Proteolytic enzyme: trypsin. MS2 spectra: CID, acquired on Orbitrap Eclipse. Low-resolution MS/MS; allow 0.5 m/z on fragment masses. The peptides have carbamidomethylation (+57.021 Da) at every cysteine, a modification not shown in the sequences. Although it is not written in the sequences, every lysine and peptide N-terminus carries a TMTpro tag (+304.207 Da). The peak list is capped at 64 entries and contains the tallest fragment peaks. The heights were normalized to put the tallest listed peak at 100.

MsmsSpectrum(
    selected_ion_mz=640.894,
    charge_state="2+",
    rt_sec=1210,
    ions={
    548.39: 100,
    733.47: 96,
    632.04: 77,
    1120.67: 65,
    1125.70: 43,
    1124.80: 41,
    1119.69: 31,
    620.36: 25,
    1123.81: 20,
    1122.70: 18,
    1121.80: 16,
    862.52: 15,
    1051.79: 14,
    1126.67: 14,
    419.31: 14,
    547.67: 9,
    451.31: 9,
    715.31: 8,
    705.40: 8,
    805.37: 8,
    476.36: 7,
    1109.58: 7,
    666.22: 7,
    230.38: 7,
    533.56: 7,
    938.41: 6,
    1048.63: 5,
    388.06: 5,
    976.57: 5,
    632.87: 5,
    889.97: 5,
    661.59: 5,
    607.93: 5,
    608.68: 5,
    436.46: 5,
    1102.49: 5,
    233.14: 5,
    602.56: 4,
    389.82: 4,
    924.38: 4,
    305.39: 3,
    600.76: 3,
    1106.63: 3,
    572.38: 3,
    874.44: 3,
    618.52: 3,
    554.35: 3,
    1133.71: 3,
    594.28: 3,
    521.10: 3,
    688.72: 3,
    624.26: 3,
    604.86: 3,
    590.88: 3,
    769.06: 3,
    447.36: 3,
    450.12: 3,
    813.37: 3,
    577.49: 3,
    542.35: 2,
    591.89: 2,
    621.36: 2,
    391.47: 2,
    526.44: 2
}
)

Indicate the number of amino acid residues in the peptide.
7 residues in total.

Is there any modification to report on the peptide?
No, none.

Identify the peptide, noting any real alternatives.
NGGSIPK (very strong, 99%)

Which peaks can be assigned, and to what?
548.39 y2, 733.47 b5, 632.04 parent-H2O++, 620.36 b4, 862.52 y6, 419.31 b1, 451.31 y1, 715.31 b5-H2O, 705.40 a5, 476.36 b2, 661.59 y3, 813.37 b6-NH3, 621.36 b4 M+1

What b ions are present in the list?
b1, b2, b4 and b5.

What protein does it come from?
CGG triplet repeat-binding protein 1 (CGGBP1, Q9UFW8), residues 136 to 142.

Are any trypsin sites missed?
Zero missed sites.

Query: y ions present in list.
y1, y2, y3 and y6.